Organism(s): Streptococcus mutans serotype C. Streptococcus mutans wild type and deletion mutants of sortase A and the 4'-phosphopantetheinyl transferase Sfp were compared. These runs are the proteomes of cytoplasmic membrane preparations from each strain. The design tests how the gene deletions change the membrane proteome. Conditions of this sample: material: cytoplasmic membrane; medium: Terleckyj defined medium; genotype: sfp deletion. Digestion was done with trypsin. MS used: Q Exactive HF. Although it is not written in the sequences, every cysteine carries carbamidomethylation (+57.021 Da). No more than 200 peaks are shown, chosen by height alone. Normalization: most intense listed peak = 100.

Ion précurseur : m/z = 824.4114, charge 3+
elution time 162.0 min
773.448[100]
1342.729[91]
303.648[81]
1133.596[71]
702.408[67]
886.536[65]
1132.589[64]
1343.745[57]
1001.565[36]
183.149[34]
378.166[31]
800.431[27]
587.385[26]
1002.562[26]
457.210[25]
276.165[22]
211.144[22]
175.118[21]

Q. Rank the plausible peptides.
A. VDYVTEMYQPLMDLADVVITR
How sure: 0.99

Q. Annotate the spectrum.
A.
* 773.448 = y7
* 1342.729 = y12
* 1133.596 = y10 M+1
* 702.408 = y6
* 886.536 = y8
* 1132.589 = y10
* 1001.565 = y9
* 183.149 = int PL-CO
* 378.166 = b3
* 587.385 = y5
* 1002.562 = y9 M+1
* 457.210 = int PLMD
* 276.165 = y2
* 211.144 = int PL
* 175.118 = y1

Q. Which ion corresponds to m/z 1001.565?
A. The identity of the m/z 1001.565 peak is y9: the last 9 residues (DLADVVITR), charge 1+.